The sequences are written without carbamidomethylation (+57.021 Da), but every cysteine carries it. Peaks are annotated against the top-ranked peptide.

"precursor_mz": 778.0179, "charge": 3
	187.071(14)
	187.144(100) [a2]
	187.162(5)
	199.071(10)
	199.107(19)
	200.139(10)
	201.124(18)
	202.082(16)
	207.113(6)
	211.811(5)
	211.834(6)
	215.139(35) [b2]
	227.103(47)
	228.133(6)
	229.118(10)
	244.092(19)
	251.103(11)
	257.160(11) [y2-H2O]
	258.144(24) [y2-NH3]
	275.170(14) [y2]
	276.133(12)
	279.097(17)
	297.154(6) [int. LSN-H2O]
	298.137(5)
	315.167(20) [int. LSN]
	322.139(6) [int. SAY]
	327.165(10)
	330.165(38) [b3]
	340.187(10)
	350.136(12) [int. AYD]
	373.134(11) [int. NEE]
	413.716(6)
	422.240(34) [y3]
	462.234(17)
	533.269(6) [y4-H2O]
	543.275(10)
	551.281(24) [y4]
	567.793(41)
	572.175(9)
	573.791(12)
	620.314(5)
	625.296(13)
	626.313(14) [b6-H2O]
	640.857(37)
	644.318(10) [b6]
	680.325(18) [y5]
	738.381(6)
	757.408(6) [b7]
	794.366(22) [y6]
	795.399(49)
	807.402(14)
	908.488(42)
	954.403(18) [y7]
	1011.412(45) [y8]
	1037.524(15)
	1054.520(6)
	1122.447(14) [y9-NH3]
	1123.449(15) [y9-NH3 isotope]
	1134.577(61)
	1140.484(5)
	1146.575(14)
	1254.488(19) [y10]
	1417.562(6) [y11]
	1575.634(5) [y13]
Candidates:
- TLDLSNLSAYDQGCNEEFQK, probability 50%
- TLDLSNISAYDQGCNEEFQK, probability 50%
These differ only by I and L, which have the same mass.
Precursor neutral mass: 2331.032 Da

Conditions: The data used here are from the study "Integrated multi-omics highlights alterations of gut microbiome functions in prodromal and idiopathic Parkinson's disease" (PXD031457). Experimental condition: organism: human gut metagenome; material: feces. Digestion of the proteins employed trypsin. Measurements were performed with Q Exactive HF as the instrument.